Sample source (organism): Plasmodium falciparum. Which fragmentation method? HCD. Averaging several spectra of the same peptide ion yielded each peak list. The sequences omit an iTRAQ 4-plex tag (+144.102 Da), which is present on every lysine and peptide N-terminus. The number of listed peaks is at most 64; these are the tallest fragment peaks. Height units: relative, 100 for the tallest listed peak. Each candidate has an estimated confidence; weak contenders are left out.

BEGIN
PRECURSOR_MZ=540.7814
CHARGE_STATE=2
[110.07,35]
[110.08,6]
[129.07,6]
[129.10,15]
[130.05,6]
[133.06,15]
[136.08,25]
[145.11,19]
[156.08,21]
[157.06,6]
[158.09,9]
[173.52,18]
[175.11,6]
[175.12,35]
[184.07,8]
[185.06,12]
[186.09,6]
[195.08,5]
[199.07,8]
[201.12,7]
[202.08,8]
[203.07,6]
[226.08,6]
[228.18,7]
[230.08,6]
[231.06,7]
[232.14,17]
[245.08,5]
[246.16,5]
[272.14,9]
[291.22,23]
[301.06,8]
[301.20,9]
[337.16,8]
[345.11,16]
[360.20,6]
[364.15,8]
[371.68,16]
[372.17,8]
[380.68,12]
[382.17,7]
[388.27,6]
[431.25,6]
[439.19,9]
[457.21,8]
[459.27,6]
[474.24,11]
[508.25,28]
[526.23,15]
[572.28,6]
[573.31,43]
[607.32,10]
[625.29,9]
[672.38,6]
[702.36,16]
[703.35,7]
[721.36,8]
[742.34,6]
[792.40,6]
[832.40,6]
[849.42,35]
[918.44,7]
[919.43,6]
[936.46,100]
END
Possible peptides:
- SFEVNANR (very high, 99%)
Fragment assignments: 175.12 = y1, 360.20 = y3, 474.24 = y4, 573.31 = y5, 702.36 = y6, 849.42 = y7, 232.14 = b1, 508.25 = b3, 607.32 = b4, 721.36 = b5, 792.40 = b6, 158.09 = y1-17, 272.14 = y2-17, 457.21 = y4-17, 832.40 = y7-17, 703.35 = b5-18, 145.11 = intact tag